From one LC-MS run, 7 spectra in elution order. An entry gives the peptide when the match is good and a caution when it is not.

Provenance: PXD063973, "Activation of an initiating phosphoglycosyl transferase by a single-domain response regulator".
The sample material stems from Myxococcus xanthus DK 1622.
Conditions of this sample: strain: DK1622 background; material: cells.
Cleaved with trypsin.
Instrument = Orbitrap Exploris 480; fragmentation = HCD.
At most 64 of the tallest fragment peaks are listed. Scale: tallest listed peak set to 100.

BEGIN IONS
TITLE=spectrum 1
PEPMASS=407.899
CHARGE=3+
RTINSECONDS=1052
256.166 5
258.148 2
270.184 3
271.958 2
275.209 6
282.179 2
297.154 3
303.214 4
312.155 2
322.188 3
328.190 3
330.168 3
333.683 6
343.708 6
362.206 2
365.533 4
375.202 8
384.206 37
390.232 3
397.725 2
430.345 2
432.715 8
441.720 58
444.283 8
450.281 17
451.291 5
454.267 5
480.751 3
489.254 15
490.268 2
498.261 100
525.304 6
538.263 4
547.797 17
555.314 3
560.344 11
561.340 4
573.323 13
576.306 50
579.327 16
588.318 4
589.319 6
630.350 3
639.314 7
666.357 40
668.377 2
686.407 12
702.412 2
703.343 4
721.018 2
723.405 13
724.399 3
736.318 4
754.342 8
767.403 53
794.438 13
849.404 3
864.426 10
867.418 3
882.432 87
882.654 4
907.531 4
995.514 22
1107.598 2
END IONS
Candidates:
1. TAAALAYGLDKK (confidence 90%)
Assigned peaks:
- y2+, 275.209
- y3+, 390.232
- y5+, 560.344
- y6+, 723.405
- y6++, 362.206
- y7+, 794.438
- y7++, 397.725
- y8+, 907.531
- y8++, 454.267
- y10++, 525.304
- b4-H2O+, 297.154

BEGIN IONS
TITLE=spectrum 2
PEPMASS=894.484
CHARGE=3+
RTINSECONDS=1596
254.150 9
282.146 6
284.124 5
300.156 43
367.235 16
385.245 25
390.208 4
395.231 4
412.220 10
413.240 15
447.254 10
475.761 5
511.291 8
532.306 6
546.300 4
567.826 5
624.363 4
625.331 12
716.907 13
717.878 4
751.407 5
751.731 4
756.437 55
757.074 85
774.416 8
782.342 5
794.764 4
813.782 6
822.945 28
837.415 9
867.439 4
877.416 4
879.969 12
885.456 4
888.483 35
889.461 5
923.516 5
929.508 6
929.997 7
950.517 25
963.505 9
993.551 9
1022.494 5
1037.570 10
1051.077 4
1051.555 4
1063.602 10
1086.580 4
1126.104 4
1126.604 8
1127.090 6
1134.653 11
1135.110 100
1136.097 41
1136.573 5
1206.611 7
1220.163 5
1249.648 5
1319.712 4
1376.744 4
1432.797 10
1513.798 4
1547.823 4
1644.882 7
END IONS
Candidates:
1. ELGIPADKVNPN[Deamidated]GGAIALGHPLGVSGAR (confidence 98%)
Assigned peaks:
- y4+, 390.208
- y6+, 546.300
- y8+, 756.437
- y9++, 447.254
- y10+, 950.517
- y10++, 475.761
- y11+, 1063.602
- y11++, 532.306
- y12+, 1134.653
- y12++, 567.826
- y13++, 624.363
- y16+, 1432.797
- y16++, 716.907
- y18+, 1644.882
- y18++, 822.945
- y19++, 879.969
- y20++, 929.508
- y21++, 993.551
- y22++, 1051.077
- y23++, 1086.580
- y24++, 1135.110
- y26++, 1220.163
- y26+++, 813.782
- b3+, 300.156
- b4+, 413.240
- b9+, 923.516
- b10+, 1037.570
- b12+, 1249.648
- b12++, 625.331
- b15++, 717.878
- b16+, 1547.823
- b16++, 774.416
- b20++, 963.505
- y24-H2O++, 1126.104
- y24-NH3++, 1126.604
- b3-H2O+, 282.146
- b4-H2O+, 395.231
- a4+, 385.245
- prec-H2O+++, 888.483
- internal PAD, 284.124
- internal PLGV, 367.235
- internal PADK, 412.220
- internal PADKV, 511.291

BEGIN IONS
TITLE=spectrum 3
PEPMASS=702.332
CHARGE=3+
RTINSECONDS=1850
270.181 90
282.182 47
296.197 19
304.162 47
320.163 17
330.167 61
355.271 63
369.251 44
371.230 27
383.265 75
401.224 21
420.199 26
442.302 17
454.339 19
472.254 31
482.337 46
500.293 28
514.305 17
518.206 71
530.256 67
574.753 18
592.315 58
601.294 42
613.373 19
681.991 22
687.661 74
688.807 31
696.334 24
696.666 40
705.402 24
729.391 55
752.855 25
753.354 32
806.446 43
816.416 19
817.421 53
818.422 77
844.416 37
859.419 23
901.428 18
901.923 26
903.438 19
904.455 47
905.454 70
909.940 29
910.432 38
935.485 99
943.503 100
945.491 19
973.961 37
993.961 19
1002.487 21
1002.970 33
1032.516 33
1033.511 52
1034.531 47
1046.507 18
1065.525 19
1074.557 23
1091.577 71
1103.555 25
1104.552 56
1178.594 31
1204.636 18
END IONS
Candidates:
1. TGGATFLAYDLIDKAPEER plus a calcium ion in place of two protons (+37.947 Da), site not determined (confidence 90%)
Assigned peaks:
- y2+, 304.162
- y4+, 530.256
- y5+, 601.294
- y6+, 729.391
- y7+, 844.416
- y14++, 859.419
- y15++, 909.940
- y17++, 973.961
- y18++, 1002.487
- b14++, 752.855
- b17++, 901.428
- y18-NH3++, 993.961
- prec-H2O+++, 696.334
- prec-NH3+++, 696.666
- b14++ 13C, 753.354
- b17++ 13C, 901.923

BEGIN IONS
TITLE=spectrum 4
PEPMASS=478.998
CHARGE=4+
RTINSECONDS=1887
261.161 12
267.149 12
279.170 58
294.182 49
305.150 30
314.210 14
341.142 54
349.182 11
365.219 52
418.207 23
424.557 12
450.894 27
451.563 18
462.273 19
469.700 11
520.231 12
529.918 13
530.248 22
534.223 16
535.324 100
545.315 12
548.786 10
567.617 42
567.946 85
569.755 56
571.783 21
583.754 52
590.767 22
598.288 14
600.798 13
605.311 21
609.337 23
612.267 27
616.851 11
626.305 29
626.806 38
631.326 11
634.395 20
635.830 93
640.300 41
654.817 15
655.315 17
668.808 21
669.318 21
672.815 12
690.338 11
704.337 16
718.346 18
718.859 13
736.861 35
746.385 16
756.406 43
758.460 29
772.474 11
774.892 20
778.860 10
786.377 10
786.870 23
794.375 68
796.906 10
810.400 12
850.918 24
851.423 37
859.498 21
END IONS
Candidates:
1. VILDSDPEKPFVGLAFK with a calcium ion in place of two protons (+37.947 Da) (unlocalised) (confidence 90%)
Assigned peaks:
- y2+, 294.182
- y3+, 365.219
- y5+, 535.324
- y6+, 634.395
- y11++, 616.851
- y13++, 736.861
- y14++, 794.375
- y14+++, 529.918
- y15++, 850.918
- y15+++, 567.617
- y16+++, 605.311
- b11++, 640.300
- b13++, 718.346
- b14++, 774.892
- b15++, 810.400
- y14+++ 13C, 530.248
- y15+++ 13C, 567.946
- y15++ 13C, 851.423

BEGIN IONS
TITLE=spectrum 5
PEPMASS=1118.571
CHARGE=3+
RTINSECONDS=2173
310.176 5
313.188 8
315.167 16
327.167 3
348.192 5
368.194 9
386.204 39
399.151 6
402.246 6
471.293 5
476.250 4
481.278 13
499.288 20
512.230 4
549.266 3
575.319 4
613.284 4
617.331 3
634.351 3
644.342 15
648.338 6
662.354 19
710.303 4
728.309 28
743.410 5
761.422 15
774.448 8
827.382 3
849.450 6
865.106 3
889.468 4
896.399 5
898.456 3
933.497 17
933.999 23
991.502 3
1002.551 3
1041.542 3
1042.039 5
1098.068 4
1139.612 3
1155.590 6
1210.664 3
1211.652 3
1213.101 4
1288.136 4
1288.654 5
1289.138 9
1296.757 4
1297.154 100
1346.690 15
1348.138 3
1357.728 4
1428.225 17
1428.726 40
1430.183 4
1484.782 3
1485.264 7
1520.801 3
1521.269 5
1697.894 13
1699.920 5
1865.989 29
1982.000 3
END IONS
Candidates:
1. SVQAIYVPADDLTDPAPATAFAHLDATTVLNR (confidence 99%)
Assigned peaks:
- y3+, 402.246
- y7+, 774.448
- y8+, 889.468
- y9+, 1002.551
- y10+, 1139.612
- y11+, 1210.664
- y12+, 1357.728
- y16+, 1697.894
- y16++, 849.450
- y18+, 1865.989
- y18++, 933.497
- y20++, 1041.542
- y21++, 1098.068
- y22++, 1155.590
- y23++, 1213.101
- y25++, 1297.154
- y26++, 1346.690
- y27++, 1428.225
- y28++, 1484.782
- b3+, 315.167
- b4+, 386.204
- b5+, 499.288
- b6+, 662.354
- b7+, 761.422
- y25-H2O++, 1288.136
- y25-NH3++, 1288.654
- b4-H2O+, 368.194
- b5-H2O+, 481.278
- b6-H2O+, 644.342
- b7-H2O+, 743.410
- a5+, 471.293
- internal QAI, 313.188
- internal AIY, 348.192
- internal PADD, 399.151
- internal QAIY, 476.250
- internal PADDLT, 613.284
- y18++ 13C, 933.999
- y20++ 13C, 1042.039
- y27++ 13C, 1428.726

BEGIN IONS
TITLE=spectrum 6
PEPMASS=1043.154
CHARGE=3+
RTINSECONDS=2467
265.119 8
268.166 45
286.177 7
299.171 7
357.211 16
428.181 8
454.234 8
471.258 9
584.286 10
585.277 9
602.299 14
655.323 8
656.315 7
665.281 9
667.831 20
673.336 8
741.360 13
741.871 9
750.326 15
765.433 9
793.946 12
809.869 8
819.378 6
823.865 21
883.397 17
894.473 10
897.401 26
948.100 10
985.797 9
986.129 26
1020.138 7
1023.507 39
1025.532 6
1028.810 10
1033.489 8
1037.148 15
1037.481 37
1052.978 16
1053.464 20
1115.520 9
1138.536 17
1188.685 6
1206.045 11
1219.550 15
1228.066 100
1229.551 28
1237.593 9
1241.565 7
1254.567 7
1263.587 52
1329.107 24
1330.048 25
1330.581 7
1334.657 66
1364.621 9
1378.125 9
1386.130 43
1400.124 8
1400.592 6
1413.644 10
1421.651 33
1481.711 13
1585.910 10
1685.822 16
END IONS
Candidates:
1. ATIANMAPEYGATIGFFPVDEESLNYLR plus a calcium ion in place of two protons (+37.947 Da), site not determined (confidence 40%)
Assigned peaks:
- y6+, 765.433
- y7+, 894.473
- y8+, 1023.507
- y9+, 1138.536
- y10+, 1237.593
- y11+, 1334.657
- y11++, 667.831
- y12+, 1481.711
- y12++, 741.360
- y14+, 1685.822
- y21++, 1228.066
- y22++, 1263.587
- y23++, 1329.107
- y24++, 1386.130
- y25++, 1421.651
- y25+++, 948.100
- y26+++, 985.797
- b3+, 286.177
- b4+, 357.211
- b5+, 471.258
- b6+, 602.299
- b7+, 673.336
- y21-NH3++, 1219.550
- y22-H2O++, 1254.567
- b3-H2O+, 268.166
- b5-NH3+, 454.234
- b6-H2O+, 584.286
- b6-NH3+, 585.277
- b7-H2O+, 655.323
- b7-NH3+, 656.315
- prec-H2O+++, 1037.148
- prec-NH3+++, 1037.481
- internal IAN, 299.171
- y26+++ 13C, 986.129

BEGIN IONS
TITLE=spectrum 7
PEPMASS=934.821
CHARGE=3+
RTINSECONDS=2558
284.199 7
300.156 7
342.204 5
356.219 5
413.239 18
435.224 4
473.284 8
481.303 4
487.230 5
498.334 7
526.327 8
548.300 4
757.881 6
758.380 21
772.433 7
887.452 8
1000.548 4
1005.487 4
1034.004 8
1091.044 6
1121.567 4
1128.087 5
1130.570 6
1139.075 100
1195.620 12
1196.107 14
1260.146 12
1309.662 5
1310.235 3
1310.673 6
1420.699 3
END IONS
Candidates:
1. LAVELPIGSTLQETQAELDALDAQVR and a sodium ion in place of a proton (+21.982 Da), position not fixed by the fragments (confidence 40%)
Assigned peaks:
- y4+, 473.284
- y7+, 772.433
- y8+, 887.452
- y9+, 1000.548
- y18++, 1005.487
- y19++, 1034.004
- y21++, 1139.075
- y22++, 1195.620
- y23++, 1260.146
- y24++, 1309.662
- b3+, 284.199
- b4+, 413.239
- b5+, 526.327
- y8-H2O++, 435.224
- y12-H2O+, 1310.673
- y21-NH3++, 1130.570
- a5+, 498.334
- internal AVE, 300.156
- internal VEL, 342.204